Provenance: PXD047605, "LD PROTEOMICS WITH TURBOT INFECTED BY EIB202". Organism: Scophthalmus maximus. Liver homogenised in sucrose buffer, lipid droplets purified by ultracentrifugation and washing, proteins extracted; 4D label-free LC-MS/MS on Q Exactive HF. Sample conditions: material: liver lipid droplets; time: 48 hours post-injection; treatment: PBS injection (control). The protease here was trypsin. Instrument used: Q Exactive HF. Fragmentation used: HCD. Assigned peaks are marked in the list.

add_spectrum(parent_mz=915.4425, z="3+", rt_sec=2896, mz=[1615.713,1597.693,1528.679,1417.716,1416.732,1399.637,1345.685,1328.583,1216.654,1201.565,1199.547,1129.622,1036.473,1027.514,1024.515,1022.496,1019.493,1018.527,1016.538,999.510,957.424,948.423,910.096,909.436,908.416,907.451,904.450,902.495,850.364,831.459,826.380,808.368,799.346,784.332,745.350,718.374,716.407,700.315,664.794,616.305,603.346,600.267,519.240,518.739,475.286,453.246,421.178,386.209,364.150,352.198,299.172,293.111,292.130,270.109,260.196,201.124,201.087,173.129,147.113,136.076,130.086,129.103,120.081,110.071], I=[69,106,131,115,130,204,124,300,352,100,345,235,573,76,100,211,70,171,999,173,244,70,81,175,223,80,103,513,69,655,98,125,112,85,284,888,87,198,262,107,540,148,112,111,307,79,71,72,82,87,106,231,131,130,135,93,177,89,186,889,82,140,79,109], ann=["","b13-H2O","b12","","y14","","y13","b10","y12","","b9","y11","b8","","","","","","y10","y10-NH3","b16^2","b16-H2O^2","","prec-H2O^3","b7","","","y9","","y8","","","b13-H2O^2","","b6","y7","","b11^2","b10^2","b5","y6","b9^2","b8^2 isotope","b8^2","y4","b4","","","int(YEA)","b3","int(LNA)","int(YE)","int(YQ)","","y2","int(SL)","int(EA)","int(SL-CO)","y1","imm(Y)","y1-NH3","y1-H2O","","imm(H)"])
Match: TLHTYEYQYEAESLNAIN(deam)GASQLK, probability 0.99
Calculated monoisotopic mass: 2743.2977 Da | Precursor error: +2.9 ppm | Intensity explained: 83% | Bonds covered: 19 of 23 | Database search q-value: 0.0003 | Order not shown by the fragments: T1-H3, G19-A20, S21-Q22